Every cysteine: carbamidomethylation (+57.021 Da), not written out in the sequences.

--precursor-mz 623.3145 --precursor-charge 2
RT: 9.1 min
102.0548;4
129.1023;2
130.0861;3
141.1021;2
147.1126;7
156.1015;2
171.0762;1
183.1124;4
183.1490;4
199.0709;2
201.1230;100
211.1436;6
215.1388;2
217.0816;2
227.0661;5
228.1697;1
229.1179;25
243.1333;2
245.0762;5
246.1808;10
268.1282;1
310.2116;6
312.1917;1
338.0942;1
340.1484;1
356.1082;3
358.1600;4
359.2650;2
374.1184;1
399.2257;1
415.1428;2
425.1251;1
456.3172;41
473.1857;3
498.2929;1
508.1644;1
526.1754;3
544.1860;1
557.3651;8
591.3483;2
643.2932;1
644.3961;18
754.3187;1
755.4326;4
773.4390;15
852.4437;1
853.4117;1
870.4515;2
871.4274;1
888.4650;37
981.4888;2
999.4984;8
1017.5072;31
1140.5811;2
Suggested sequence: DLEDESTPIVK, 0.99
Modified residues: none
Theoretical neutral mass: 1244.6136 Da
Cleavages seen: 9 of 10
Precursor neutral mass: 1244.614 Da
Order not shown by the fragments: D1-L2
Fragment ions:
- y1, 147.1126
- y2, 246.1808
- y3, 359.2650
- y4, 456.3172
- y5, 557.3651
- y6, 644.3961
- y7, 773.4390
- y8, 888.4650
- y9, 1017.5072
- b2, 229.1179
- b3, 358.1600
- b4, 473.1857
- y1-H2O, 129.1023
- y1-NH3, 130.0861
- y2-H2O, 228.1697
- y7-H2O, 755.4326
- y8-H2O, 870.4515
- y9-H2O, 999.4984
- b3-H2O, 340.1484
- a2, 201.1230
- int PI-CO, 183.1490
- int ES-H2O, 199.0709
- int PI, 211.1436
- int LE-CO, 215.1388
- int ES, 217.0816
- int ED-H2O, 227.0661
- int LE, 243.1333
- int ED, 245.0762
- int PIV, 310.2116
- int TPI, 312.1917
- int EDE-H2O, 356.1082
- int EDE, 374.1184
- int STPI, 399.2257
- imm E, 102.0548

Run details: Protease for the digest: trypsin. For these measurements the instrument was Orbitrap Fusion Lumos.